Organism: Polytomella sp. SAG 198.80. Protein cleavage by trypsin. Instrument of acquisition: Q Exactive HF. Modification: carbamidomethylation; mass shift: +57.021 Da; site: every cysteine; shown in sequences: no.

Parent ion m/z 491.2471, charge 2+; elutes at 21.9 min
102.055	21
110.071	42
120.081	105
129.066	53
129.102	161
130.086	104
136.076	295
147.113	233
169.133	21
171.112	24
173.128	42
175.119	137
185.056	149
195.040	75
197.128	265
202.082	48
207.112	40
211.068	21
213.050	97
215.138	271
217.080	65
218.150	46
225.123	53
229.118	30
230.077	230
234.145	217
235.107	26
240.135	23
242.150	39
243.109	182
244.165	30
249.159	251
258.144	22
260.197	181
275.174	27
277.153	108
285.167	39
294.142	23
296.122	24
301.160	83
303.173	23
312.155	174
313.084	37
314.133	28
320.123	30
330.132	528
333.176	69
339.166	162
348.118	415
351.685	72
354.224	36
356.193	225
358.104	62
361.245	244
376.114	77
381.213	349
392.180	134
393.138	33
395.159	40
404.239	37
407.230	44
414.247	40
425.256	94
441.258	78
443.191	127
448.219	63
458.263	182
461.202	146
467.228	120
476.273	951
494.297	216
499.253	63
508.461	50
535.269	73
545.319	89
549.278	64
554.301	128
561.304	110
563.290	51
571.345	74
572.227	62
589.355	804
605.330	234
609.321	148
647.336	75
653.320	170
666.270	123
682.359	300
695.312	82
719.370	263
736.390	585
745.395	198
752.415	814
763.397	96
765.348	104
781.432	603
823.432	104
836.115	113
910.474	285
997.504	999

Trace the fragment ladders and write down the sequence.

Precursor m/z 491.2471, charge 2+, neutral mass 980.480 Da.

Beginning at water plus a proton (19.018), read the y ions from the C-terminus:
y1 147.113: +128.095 = K
y2 260.197: +113.084 = L/I
y3 361.245: +101.048 = T
y4 476.273: +115.028 = D
y5 589.355: +113.082 = L/I
y6 752.415: +163.060 = Y
From the final y ion to the whole peptide (MH+): 229.07 = a gap (could be D + N, in either order)

b series, reading in from the N-terminus, initial value a proton (1.007):
b2 230.077: +229.070 = a gap (could be D + N, in either order)
b3 393.138: +163.061 = Y

These steps get as far as [229.070]YLDTLK, leaving the gaps open. Leu and Ile weigh the same, so both are written L.

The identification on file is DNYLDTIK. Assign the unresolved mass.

DN accounts for the 229.070 gap (calc. 229.070).
Peptide mass: 980.481 Da (calculated).

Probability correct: 0.99
Marked peaks:
- 147.113: y(1)+
- 260.197: y(2)+
- 361.245: y(3)+
- 476.273: y(4)+
- 589.355: y(5)+
- 752.415: y(6)+
- 230.077: b(2)+
- 393.138: b(3)+
- 129.102: y(1)-H2O+
- 130.086: y(1)-NH3+
- 458.263: y(4)-H2O+
- 571.345: y(5)-H2O+
- 213.050: b(2)-NH3+
- 376.114: b(3)-NH3+
- 202.082: a(2)+
- 392.180: int YLD
- 136.076: Imm-Y